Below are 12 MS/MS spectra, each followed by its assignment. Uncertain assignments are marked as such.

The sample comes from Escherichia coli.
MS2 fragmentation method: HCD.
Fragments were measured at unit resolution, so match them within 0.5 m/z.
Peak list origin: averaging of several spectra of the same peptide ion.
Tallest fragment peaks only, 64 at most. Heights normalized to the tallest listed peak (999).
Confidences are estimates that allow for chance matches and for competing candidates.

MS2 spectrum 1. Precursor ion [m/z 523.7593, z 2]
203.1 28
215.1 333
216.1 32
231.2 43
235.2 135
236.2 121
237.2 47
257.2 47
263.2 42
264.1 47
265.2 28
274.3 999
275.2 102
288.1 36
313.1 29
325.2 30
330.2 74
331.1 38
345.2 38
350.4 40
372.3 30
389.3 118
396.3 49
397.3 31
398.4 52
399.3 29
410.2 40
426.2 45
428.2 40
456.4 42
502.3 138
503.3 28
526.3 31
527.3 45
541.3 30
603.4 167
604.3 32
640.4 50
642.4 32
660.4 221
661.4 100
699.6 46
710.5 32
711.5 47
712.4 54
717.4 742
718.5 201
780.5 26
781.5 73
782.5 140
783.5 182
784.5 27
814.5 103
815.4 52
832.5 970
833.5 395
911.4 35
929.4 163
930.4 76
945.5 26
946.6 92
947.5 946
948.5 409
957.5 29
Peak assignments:
- 274.3: y2
- 832.5: y8
- 947.5: y9
- 717.4: y7
- 948.5: y9 13C
- 833.5: y8 13C
- 215.1: b2
- 660.4: y6
- 718.5: y7 13C
- 603.4: y5
- 929.4: y9-18
- 502.3: y4
- 389.3: y3
- 814.5: y8-18
- 661.4: y6 13C
- 330.2: b3
- 640.4: b7-18
- 257.2: y2-17
- 426.2: b5-18
- 527.3: b6-18
- 604.3: y5 13C
- 642.4: y6-18
- 372.3: y3-17
- 503.3: y4 13C
Shortlist:
1. VDDGGTLDVR (confidence 99%)

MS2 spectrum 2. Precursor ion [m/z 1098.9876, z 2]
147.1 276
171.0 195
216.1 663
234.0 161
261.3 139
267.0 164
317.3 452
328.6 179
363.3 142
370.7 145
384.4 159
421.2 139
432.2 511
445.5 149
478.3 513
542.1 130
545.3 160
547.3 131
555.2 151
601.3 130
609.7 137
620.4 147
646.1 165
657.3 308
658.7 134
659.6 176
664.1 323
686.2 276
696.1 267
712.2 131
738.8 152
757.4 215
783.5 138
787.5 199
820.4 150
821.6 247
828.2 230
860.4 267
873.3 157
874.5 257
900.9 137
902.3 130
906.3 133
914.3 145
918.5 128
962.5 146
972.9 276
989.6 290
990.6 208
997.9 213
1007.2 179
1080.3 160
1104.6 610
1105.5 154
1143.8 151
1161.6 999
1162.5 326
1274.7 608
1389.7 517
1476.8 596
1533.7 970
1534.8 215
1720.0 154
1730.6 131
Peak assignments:
- 1161.6: y12
- 1533.7: y16
- 216.1: b2
- 1104.6: y11
- 1274.7: y13
- 1476.8: y15
- 1389.7: y14
- 478.3: b4
- 432.2: y4
- 317.3: y3
- 1162.5: y12 13C
- 989.6: y10
- 147.1: y1
- 860.4: y17^2+
- 874.5: y9
- 1534.8: y16 13C
- 990.6: y10 13C
- 787.5: y8
- 545.3: y5
- 1105.5: y11 13C
- 738.8: y15^2+
- 363.3: b3
- 906.3: b8-17
Shortlist:
1. TNFDWGSDLGDDSGNAIN[+0.9840]GIK (confidence 99%)

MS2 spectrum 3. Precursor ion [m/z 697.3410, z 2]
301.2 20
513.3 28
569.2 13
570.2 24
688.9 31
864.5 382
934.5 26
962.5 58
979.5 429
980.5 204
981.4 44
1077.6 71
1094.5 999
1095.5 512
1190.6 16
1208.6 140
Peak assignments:
- 1094.5: y10
- 1095.5: y10 13C
- 979.5: y9
- 864.5: y8
- 980.5: y9 13C
- 1077.6: y10-17
- 962.5: y9-17
- 513.3: b4-17
- 570.2: b5-17
- 1190.6: y11-17
- 569.2: b5-18
Shortlist:
1. WLDN[+0.9840]GAVEYLGR (confidence 90%)

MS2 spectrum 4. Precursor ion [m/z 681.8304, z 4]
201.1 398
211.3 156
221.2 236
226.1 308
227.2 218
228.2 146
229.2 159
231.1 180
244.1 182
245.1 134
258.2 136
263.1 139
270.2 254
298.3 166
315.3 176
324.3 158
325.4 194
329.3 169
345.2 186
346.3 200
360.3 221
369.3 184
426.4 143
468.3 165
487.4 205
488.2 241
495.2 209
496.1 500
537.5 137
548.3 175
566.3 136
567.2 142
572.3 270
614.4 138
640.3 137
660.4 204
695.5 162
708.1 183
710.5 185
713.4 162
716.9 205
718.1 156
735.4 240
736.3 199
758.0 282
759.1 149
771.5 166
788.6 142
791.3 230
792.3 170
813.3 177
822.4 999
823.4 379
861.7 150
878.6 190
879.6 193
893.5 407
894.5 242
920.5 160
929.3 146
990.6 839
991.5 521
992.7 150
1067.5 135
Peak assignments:
- 991.5: y9
- 201.1: b2
- 823.4: y7
- 894.5: y8
- 345.2: y3
- 315.3: b3
- 713.4: b7
- 920.5: b9-18
- 992.7: y9 13C
- 1067.5: b20-18^2+ or b10-18
Shortlist:
1. SLNPLSTPQFDSTDETPASYN[+0.9840]LAVR (confidence 80%)
2. SLN[+0.9840]PLSTPQFDSTDETPASYNLAVR (confidence 10%)
These differ only in where the modification sits.

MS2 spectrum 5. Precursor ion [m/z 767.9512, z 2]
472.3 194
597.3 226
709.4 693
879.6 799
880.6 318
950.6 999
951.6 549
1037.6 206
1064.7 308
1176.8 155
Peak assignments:
- 950.6: y9
- 879.6: y8
- 709.4: y6
- 951.6: y9 13C
- 880.6: y8 13C
- 472.3: b5
- 1176.8: y11
Shortlist:
1. SEAALLAAVLPNPLR (confidence 90%)

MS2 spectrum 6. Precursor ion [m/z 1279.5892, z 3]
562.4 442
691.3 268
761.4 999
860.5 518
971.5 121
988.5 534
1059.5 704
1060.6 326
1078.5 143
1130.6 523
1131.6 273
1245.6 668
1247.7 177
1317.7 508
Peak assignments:
- 761.4: y6
- 1059.5: y9
- 1245.6: y11
- 988.5: y8
- 1130.6: y10
- 860.5: y7
- 562.4: y4
- 1060.6: y9 13C
- 1131.6: y10 13C
- 691.3: a7
- 1078.5: b10-17
- 971.5: y8-17
Shortlist:
1. VTGFDQAFTQEQYPFATEVM[+15.9949]DVADAAQVAQVC[+57.0215]QR (confidence 60%)

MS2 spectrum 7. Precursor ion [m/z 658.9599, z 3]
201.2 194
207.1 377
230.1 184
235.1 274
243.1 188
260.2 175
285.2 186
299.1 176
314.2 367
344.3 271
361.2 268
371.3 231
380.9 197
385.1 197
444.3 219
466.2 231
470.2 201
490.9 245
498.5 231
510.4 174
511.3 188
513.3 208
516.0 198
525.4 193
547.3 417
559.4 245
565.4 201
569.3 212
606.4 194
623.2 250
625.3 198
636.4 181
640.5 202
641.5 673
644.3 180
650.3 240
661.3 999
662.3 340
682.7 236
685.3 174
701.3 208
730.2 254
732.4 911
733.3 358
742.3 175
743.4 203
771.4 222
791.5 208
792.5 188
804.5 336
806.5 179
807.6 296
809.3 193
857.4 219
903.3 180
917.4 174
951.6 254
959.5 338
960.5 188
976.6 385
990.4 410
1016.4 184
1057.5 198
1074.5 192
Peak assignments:
- 661.3: y5
- 732.4: y6
- 547.3: y4
- 207.1: a2
- 733.3: y6 13C
- 662.3: y5 13C
- 959.5: y8
- 235.1: b2
- 361.2: y2
- 701.3: b6
- 743.4: b14^2+
- 1057.5: y9-17
- 1074.5: y9
- 960.5: y8 13C
- 1016.4: b9
- 644.3: y5-17
Shortlist:
1. YAMGDYSLDNLANGEWR (confidence 99%)

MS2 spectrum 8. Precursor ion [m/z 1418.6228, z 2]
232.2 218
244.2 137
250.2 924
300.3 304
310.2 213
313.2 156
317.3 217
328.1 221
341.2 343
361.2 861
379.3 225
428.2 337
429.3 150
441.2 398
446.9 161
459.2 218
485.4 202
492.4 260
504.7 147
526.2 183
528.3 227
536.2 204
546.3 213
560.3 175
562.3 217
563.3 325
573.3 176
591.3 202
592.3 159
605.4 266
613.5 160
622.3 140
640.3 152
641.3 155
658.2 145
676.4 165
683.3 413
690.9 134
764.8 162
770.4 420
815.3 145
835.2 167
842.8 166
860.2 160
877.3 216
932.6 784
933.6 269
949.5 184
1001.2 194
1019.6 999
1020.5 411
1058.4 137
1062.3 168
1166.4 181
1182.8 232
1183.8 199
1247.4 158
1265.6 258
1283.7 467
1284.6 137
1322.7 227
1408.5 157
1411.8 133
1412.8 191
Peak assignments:
- 1019.6: y9
- 932.6: y8
- 1283.7: y11
- 1020.5: y9 13C
- 428.2: b4
- 563.3: a5
- 300.3: b3
- 933.6: y8 13C
- 605.4: y5
- 1265.6: b11
- 1182.8: y10
- 877.3: b8
- 591.3: b5
- 1183.8: y10 13C
- 1166.4: b10
- 573.3: b5-18
- 860.2: b8-17
- 1247.4: b11-18
- 1408.5: b12-17
- 1284.6: y11 13C
- 244.2: y2
- 1411.8: y13
Shortlist:
1. SPDQYGDNC[+57.0215]EVC[+57.0215]GATYSPTEL[+6.0201]IEPK (confidence 98%)

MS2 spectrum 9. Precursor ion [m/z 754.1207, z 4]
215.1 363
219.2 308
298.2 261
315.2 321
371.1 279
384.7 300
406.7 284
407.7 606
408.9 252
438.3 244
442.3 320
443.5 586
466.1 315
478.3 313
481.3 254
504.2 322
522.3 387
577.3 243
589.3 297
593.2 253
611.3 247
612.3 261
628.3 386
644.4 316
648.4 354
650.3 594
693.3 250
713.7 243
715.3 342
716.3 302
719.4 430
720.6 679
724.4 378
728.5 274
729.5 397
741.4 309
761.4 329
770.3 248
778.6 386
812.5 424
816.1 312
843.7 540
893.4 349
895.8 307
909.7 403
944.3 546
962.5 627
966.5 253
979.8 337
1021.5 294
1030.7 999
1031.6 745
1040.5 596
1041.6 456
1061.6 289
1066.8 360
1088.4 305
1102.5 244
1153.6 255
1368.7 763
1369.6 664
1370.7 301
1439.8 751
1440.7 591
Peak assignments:
- 1030.7: y19^2+
- 1368.7: y12
- 1439.8: y13
- 720.6: y13^2+
- 1369.6: y12 13C
- 1040.5: y8
- 650.3: y5
- 1440.7: y13 13C
- 843.7: y15^2+
- 1041.6: y8 13C
- 812.5: b8
- 628.3: b6
- 215.1: b2
- 893.4: y7
- 442.3: b4
- 741.4: b7
- 895.8: b19^2+ or y26^3+
- 1021.5: y19-18^2+
- 406.7: b8^2+
- 371.1: b7^2+
- 1153.6: y9
- 481.3: b5-18
- 966.5: y17^2+
- 770.3: y14^2+
- 611.3: b6-17
- 438.3: y3
- 577.3: y9^2+
Shortlist:
1. VN[+0.9840]NIGEIAAAGADMFVAGSAIFDQPDYKK (confidence 60%)
2. VNN[+0.9840]IGEIAAAGADMFVAGSAIFDQPDYKK (confidence 40%)
These differ only in where the modification sits.

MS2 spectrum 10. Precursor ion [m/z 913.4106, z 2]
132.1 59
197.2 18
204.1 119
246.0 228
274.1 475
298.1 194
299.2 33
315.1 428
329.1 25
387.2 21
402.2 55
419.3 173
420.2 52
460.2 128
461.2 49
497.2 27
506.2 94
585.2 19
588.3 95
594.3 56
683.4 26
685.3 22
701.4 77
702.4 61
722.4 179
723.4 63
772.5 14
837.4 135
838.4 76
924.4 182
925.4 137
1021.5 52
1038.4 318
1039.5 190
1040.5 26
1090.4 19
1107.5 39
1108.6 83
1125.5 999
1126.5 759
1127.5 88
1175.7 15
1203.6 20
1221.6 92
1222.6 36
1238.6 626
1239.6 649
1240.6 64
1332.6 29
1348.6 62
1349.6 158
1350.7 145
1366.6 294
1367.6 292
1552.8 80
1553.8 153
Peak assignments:
- 1125.5: y10
- 1126.5: y10 13C
- 1238.6: y11
- 274.1: b2
- 1038.4: y9
- 1366.6: y12
- 1367.6: y12 13C
- 246.0: a2
- 1039.5: y9 13C
- 924.4: y8
- 722.4: y6
- 419.3: y3
- 1349.6: y12-17
- 1350.7: y12-17 13C
- 925.4: y8 13C
- 837.4: y7
- 460.2: b3
- 588.3: b4
- 506.2: y4
- 1221.6: y11-17
- 1108.6: y10-17
- 1552.8: y13
- 701.4: b5
- 838.4: y7 13C
- 723.4: y6 13C
- 1348.6: y12-18
- 402.2: y3-17
- 1021.5: y9-17
- 420.2: y3 13C
- 461.2: b3 13C
- 1107.5: y10-18
- 1222.6: y11-17 13C
- 683.4: b5-18
Shortlist:
1. SWWQLSNSDESSPFR (confidence 99%)

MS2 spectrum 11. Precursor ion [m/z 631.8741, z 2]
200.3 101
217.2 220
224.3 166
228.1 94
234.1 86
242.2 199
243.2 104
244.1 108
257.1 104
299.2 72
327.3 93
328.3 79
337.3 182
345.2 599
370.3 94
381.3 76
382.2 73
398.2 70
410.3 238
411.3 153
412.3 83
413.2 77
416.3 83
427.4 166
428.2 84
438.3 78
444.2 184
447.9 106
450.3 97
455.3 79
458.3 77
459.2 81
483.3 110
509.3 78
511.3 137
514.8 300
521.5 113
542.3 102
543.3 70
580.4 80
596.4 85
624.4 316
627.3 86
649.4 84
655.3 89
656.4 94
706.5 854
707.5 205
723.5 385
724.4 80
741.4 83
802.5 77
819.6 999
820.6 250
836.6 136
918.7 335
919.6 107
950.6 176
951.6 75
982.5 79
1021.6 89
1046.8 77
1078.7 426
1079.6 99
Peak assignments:
- 819.6: y8
- 706.5: y7
- 345.2: b3
- 918.7: y9
- 820.6: y8 13C
- 410.3: y8^2+
- 217.2: b2
- 707.5: y7 13C
- 444.2: b4
- 337.3: y3
- 521.5: y5
- 919.6: y9 13C
- 450.3: y4
- 327.3: b3-18
- 596.4: b6-18
- 649.4: y6
- 416.3: a4
- 1046.8: y10
Shortlist:
1. TN[+0.9840]QVLGQALL[+6.0201]AK (confidence 99%)

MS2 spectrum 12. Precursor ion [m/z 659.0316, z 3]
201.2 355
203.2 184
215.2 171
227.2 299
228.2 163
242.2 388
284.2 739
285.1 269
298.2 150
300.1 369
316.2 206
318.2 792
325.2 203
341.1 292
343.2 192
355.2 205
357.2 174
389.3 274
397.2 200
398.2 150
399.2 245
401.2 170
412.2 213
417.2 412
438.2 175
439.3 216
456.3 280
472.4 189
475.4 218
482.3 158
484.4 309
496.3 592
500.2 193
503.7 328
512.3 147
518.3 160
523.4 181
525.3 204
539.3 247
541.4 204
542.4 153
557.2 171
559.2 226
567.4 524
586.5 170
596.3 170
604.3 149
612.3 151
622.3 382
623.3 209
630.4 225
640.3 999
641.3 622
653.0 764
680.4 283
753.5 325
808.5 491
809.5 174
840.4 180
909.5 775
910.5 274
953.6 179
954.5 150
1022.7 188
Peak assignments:
- 909.5: y10
- 808.5: y9
- 201.2: b2
- 484.4: b5
- 680.4: y7
- 456.3: a5
- 910.5: y10 13C
- 1022.7: y11
- 840.4: b8
- 953.6: b9
- 809.5: y9 13C
- 612.3: b6
- 298.2: b3
Shortlist:
1. VTPADQIDIITGAL[+6.0201]AGTANK (confidence 90%)